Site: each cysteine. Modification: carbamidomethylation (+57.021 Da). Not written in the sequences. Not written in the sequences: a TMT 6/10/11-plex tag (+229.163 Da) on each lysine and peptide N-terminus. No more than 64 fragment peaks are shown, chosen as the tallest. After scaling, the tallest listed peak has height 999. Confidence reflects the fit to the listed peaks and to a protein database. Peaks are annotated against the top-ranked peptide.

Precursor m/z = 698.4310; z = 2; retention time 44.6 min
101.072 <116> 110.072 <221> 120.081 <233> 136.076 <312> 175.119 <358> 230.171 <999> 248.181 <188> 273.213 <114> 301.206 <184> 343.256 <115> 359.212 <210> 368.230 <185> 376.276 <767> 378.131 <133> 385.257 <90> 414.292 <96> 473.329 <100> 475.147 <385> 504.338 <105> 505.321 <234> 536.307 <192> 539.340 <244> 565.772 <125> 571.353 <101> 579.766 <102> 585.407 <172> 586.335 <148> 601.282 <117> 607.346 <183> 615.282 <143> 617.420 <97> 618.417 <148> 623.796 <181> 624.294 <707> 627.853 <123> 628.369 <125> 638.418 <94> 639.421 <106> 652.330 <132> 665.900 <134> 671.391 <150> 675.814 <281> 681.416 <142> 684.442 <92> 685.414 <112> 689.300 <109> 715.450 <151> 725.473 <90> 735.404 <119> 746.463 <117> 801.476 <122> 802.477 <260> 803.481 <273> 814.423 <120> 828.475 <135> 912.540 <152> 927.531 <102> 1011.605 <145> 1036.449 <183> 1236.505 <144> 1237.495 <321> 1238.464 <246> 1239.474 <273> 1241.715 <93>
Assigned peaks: 175.119 y1, 385.257 y3, 725.473 y7, 301.206 b1, 414.292 b2, 671.391 b4, 912.540 b7, 1011.605 b8, 368.230 y3-NH3, 273.213 a1, 101.072 Imm-Q, 230.171 cleaved tag
ID: ALQELGAVPLR
How sure: good, 90%
Modified residues: only the fixed ones
Monoisotopic mass: 1394.8448 Da
Precursor mass error: +1.9 ppm
Intensity explained: 22%
Backbone bonds with an ion: 6 of 10
Protein: Methenyltetrahydrofolate synthase domain-containing protein (Mthfsd, A0ABK0LWI4)
Protein positions: 357-367
Order not fixed by the main ion series: Q3-E4, L5-A7, P9-L10

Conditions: Source organism: Rattus norvegicus. The sample: material: adenohypophysis; multiplexed conditions: negative control and GnRH (gonadorelin) treated. Digestion was done with trypsin. Precursors were fragmented using HCD; instrument: Q Exactive HF.